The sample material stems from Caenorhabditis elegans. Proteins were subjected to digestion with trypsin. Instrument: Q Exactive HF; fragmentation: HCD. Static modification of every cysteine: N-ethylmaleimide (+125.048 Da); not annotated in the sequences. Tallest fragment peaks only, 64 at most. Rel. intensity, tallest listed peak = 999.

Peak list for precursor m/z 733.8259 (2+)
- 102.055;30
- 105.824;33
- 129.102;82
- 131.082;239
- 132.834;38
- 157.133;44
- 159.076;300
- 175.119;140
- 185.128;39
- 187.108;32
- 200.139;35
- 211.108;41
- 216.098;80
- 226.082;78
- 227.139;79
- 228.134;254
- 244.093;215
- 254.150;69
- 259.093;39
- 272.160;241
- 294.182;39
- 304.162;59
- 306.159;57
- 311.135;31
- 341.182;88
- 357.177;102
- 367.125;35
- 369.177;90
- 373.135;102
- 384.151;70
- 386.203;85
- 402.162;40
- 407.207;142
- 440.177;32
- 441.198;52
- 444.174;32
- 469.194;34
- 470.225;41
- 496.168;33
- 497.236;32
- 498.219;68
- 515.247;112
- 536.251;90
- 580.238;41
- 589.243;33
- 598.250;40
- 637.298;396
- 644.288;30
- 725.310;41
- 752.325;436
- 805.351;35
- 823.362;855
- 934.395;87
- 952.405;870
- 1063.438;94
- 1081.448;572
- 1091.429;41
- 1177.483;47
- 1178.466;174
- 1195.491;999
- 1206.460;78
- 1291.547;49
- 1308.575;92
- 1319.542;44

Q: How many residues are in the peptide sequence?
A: 13 residues in total.

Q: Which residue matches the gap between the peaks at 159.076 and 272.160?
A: The separation is 113.084, consistent with leucine or isoleucine (L/I) at residue mass 113.084.

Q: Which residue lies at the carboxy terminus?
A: Arginine, R.

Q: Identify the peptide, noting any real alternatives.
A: SAINEEADTETMR
P(correct): 99%
Close rivals: none close

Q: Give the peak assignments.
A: 175.119 y(1), 306.159 y(2), 407.207 y(3), 536.251 y(4), 637.298 y(5), 752.325 y(6), 823.362 y(7), 952.405 y(8), 1081.448 y(9), 1195.491 y(10), 598.250 y(10)^2, 1308.575 y(11), 159.076 b(2), 272.160 b(3), 386.203 b(4), 515.247 b(5), 644.288 b(6), 805.351 y(7)-H2O, 934.395 y(8)-H2O, 1063.438 y(9)-H2O, 1177.483 y(10)-H2O, 1178.466 y(10)-NH3, 589.243 y(10)-H2O^2, 1291.547 y(11)-NH3, 254.150 b(3)-H2O, 369.177 b(4)-NH3, 497.236 b(5)-H2O, 498.219 b(5)-NH3, 131.082 a(2), 725.310 parent-NH3^2, 157.133 internal-AI-CO, 185.128 internal-AI, 200.139 internal-IN-CO, 216.098 internal-NE-CO, 226.082 internal-NE-H2O, 228.134 internal-IN, 244.093 internal-NE, 259.093 internal-EE, 357.177 internal-INE, 373.135 internal-NEE, 444.174 internal-NEEA, 102.055 imm E

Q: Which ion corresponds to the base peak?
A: The ion at m/z 1195.491 is y(10), corresponding to the last 10 residues (NEEADTETMR), charge 1+.

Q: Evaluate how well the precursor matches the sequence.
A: The computed m/z is 733.8250; the error is therefore +1.2 ppm.

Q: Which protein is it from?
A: Intermediate filament protein ifa-2 (mua-6, O02365), residues 437 to 449.